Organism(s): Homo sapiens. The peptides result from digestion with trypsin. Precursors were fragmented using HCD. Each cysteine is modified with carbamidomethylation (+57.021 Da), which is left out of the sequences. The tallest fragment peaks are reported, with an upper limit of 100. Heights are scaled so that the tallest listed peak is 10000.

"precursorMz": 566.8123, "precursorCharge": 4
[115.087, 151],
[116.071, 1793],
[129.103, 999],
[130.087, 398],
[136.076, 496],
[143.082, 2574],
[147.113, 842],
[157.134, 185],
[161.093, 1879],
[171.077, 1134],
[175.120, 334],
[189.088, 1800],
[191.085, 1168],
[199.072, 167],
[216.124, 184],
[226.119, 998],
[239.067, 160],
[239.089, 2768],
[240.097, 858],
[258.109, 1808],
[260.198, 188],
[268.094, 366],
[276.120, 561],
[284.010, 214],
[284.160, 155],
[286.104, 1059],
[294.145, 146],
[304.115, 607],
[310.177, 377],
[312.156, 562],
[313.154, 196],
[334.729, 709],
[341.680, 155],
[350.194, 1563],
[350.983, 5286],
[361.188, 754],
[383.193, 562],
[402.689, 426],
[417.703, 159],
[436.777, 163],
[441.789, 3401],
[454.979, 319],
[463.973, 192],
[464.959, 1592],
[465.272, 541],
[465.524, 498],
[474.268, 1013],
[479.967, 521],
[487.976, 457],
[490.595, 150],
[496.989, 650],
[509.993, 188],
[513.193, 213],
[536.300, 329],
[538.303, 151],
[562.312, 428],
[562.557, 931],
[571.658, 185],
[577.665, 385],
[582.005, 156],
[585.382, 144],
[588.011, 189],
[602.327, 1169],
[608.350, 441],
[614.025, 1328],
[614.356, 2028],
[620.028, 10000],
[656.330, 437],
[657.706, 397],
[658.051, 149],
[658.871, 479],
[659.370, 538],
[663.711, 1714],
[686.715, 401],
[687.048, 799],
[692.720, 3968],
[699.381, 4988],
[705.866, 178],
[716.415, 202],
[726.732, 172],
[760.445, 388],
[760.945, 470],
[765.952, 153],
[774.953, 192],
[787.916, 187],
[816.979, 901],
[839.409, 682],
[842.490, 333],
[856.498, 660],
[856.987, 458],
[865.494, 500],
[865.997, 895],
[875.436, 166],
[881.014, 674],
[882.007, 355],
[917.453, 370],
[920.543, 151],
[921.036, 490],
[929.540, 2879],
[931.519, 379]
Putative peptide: STSMPQLGERSGVIRVKQYK
Estimated confidence: 90%
Modified residues: none; Monoisotopic mass: 2263.2107 Da; Mass error: +4.1 ppm; Matched intensity: 37%; Protein match: Phosphatidylcholine transfer protein (PCTP, Q9UKL6); Species: Homo sapiens; Observed mass: 2263.220 Da; Residues whose order the peaks leave open: S1-T2, G8-Q18
Marked peaks:
| m/z | ion |
|---|---|
| 147.11 | y1 |
| 310.18 | y2 |
| 760.45 | y13^2+ |
| 816.98 | y14^2+ |
| 881.01 | y15^2+ |
| 929.54 | y16^2+ |
| 620.03 | y16^3+ |
| 663.71 | y17^3+ |
| 692.72 | y18^3+ |
| 189.09 | b2 |
| 276.12 | b3 |
| 129.10 | y1-H2O |
| 130.09 | y1-NH3 |
| 920.54 | y16-H2O^2+ |
| 171.08 | b2-H2O |
| 258.11 | b3-H2O |
| 161.09 | a2 |
| 562.31 | prec-H2O^4+ |
| 562.56 | prec-NH3^4+ |
| 136.08 | imm(Y) |
| 760.95 | y13^2+ isotope |